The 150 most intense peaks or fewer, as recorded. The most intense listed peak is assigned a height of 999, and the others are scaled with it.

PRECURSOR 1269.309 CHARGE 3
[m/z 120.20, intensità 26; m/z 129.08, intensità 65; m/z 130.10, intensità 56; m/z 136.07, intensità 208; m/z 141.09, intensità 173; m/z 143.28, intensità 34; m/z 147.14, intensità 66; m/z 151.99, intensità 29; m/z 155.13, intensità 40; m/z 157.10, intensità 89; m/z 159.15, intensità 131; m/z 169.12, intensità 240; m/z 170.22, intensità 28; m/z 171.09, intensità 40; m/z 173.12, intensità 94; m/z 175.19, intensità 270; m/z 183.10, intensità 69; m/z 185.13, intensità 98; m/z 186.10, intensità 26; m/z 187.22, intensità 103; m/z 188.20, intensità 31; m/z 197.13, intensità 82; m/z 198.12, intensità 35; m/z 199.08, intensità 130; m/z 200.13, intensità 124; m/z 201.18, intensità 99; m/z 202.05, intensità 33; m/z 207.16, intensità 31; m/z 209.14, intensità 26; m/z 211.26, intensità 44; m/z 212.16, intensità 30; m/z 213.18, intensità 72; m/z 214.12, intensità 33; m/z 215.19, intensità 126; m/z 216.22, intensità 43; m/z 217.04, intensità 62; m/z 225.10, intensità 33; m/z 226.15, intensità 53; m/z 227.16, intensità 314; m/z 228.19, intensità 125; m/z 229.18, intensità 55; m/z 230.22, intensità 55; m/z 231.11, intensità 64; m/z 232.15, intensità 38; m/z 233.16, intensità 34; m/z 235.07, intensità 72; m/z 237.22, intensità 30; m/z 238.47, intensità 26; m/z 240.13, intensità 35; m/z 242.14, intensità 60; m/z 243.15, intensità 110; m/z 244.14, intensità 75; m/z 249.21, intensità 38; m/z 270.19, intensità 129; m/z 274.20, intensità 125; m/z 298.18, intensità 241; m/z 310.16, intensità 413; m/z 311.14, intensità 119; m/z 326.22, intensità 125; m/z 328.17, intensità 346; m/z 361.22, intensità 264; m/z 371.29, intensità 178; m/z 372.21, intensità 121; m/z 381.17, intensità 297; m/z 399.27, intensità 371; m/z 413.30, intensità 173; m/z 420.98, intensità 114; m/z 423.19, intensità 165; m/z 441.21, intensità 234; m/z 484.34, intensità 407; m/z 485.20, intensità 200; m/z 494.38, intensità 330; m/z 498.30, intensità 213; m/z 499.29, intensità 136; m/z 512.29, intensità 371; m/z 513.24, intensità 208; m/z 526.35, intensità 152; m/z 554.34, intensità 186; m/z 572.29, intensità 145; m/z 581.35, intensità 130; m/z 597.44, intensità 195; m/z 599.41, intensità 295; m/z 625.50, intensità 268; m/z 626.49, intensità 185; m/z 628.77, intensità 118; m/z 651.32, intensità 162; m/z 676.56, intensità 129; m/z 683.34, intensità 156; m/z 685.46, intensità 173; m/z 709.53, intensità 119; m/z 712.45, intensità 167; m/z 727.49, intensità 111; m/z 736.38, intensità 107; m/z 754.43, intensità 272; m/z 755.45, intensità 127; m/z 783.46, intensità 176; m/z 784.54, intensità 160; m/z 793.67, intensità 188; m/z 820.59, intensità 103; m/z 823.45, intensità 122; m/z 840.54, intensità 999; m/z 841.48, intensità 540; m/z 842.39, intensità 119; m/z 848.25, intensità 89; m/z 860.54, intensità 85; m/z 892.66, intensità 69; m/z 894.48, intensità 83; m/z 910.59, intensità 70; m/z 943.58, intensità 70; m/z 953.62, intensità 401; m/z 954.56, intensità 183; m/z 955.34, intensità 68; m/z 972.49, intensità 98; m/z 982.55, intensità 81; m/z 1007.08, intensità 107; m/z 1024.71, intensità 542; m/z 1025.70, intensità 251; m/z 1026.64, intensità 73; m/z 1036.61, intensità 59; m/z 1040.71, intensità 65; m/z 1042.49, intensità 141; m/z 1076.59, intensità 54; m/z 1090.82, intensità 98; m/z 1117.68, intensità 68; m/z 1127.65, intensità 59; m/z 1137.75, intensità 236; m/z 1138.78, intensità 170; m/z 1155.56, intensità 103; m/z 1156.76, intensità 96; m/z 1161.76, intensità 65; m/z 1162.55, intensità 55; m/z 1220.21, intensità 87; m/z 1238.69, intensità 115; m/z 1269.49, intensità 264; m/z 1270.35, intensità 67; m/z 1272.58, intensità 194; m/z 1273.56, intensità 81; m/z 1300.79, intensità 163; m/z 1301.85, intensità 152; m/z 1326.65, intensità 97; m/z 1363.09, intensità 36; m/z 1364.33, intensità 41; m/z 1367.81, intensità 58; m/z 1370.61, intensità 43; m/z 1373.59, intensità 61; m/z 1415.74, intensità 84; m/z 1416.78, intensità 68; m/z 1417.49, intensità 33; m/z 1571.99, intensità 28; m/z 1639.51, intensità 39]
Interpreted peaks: 175.19 [y1] | 274.20 [y2] | 361.22 [y3] | 498.30 [y4] | 599.41 [y5] | 712.45 [y6] | 783.46 [y7] | 840.54 [y8] | 420.98 [y8^2+] | 953.62 [y9] | 1024.71 [y10] | 1137.75 [y11] | 1300.79 [y12] | 1415.74 [y13] | 1571.99 [y15] | 982.55 [y19^2+] | 1161.76 [y23^2+] | 169.12 [b2] | 298.18 [b3] | 399.27 [b4] | 512.29 [b5] | 625.50 [b6] | 754.43 [b7] | 1042.49 [b11] | 1155.56 [b12] | 581.35 [y5-H2O] | 494.38 [b5-H2O] | 910.59 [b9-H2O] | 1238.69 [b13-H2O] | 270.19 [a3] | 371.29 [a4] | 484.34 [a5] | 597.44 [a6] | 1127.65 [a12] | 823.45 [b8-H2O or y8-NH3] | 136.07 [Imm-Y] | 755.45 [b7 isotope] | 954.56 [y9 isotope] | 1025.70 [y10 isotope] | 1138.78 [y11 isotope] | 1156.76 [b12 isotope] | 1301.85 [y12 isotope] | 1416.78 [y13 isotope]
Suggested sequence: APETLLESSGGLTLDTAADYAGTGVDYLAIGALTHSVR
Posterior probability: 99%
PTMs: none; Intensity explained: 46%; Bond coverage: 24 of 37; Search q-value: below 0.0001; Source protein: Nicotinate-nucleotide pyrophosphorylase [carboxylating] (nadC, A0QX77); Taxon: Mycolicibacterium smegmatis; Measured neutral mass: 3804.905 Da

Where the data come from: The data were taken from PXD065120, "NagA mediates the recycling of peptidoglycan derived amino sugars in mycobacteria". Material from Mycolicibacterium smegmatis was analysed. Whole-cell proteomics of Mycobacterium smegmatis wild type and a nagA deletion mutant grown in 7H9 medium to mid-exponential phase. The study asks how loss of the GlcNAc-6-P deacetylase NagA changes cell wall related protein abundance. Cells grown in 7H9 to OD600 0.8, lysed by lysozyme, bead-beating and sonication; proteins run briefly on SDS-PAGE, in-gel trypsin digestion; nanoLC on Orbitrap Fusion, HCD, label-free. Experimental condition: material: whole cells; medium: Middlebrook 7H9; time: mid-exponential phase (OD600 0.8); genotype: wild type. Enzyme: trypsin. Measurements were performed with Orbitrap Fusion as the instrument. Fragment tolerance: 0.5 m/z.